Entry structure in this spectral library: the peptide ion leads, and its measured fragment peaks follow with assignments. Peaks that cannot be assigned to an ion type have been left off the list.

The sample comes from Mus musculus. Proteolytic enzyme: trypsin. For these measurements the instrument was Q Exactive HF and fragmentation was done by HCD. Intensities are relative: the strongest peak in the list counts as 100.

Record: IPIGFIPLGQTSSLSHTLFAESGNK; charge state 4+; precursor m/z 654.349
- 641.399/100 b6
- 120.081/83 imm(F)
- 528.317/67 b5
- 183.149/54 a2
- 268.164/45 internal PIG
- 129.102/44 y1-H2O
- 261.157/39 y2
- 415.231/39 internal PIGF
- 405.207/36 y4
- 211.143/36 b2
- 147.112/29 y1
- 605.288/27 y6
- 752.354/27 y7
- 500.322/26 a5
- 613.406/23 a6
- 966.485/23 y9
- 318.178/22 y3
- 789.887/22 y15 2+
- 865.432/22 y8
- 186.087/20 internal GQ
- 396.221/15 internal PLGQ
- 1190.579/15 y11
Conf.: secure, 99%

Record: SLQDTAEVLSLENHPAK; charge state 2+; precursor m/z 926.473
- 895.461/100 y8
- 1008.541/95 y9
- 173.128/79 a2
- 1307.685/57 y12
- 129.102/55 y1-H2O
- 315.202/54 y3
- 1107.615/52 y10
- 201.123/51 b2
- 244.093/50 internal QD
- 1236.636/45 y11
- 147.112/41 y1
- 1523.756/37 y14
- 695.346/36 y6
- 345.139/29 internal QDT
- 566.303/26 y5
- 130.086/16 y1-NH3
- 1408.718/15 y13
- 327.129/15 internal QDT-H2O
- 808.424/15 y7
- 329.179/15 b3
- 218.151/13 y2
- 242.149/13 internal LQ
Conf.: secure, 99%

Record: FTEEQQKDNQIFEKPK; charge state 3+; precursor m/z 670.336
- 120.081/100 imm(F)
- 129.102/75 y1-H2O
- 244.165/57 y2
- 221.128/42 a2
- 648.369/29 y5
- 249.123/21 b2
- 147.112/20 y1
- 231.115/18 b2-H2O
- 226.154/15 y2-H2O
- 372.259/14 y3
- 761.456/11 y6
- 360.153/10 b3-H2O
- 501.304/10 y4
- 1118.593/9 y9
- 130.086/8 y1-NH3
- 277.118/7 internal FE
Conf.: secure, 99%

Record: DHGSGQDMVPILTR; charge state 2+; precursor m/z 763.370
- 253.092/100 b2
- 1273.652/58 y12
- 175.118/33 y1
- 225.098/26 a2
- 310.113/23 b3
- 829.491/23 y7
- 1216.637/20 y11
- 1129.599/17 y10
- 944.520/17 y8
- 705.858/11 y13 2+
- 927.364/10 b9
Conf.: secure, 99%

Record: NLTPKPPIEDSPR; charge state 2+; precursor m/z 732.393
- 910.460/100 y8
- 1135.607/76 y10
- 226.154/67 internal PK
- 455.733/62 y8 2+
- 228.134/42 b2
- 200.139/33 a2
- 359.204/31 y3
- 175.119/16 y1
- 813.407/16 y7
- 329.181/15 b3
- 327.202/9 internal TPK
- 211.107/9 b2-NH3
- 568.309/8 y10 2+
- 1236.655/8 y11
- 1038.561/8 y9
- 311.169/6 b3-H2O
Conf.: secure, 99%

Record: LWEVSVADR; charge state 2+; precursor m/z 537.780
- 775.392/100 y7
- 175.119/62 y1
- 646.350/54 y6
- 272.175/48 a2
- 547.282/41 y5
- 300.170/34 b2
- 159.091/27 imm(W)
- 961.471/16 y8
- 757.380/15 y7-H2O
- 344.156/10 y3-NH3
- 361.183/10 y3
- 429.212/9 b3
- 460.250/8 y4
Conf.: secure, 99%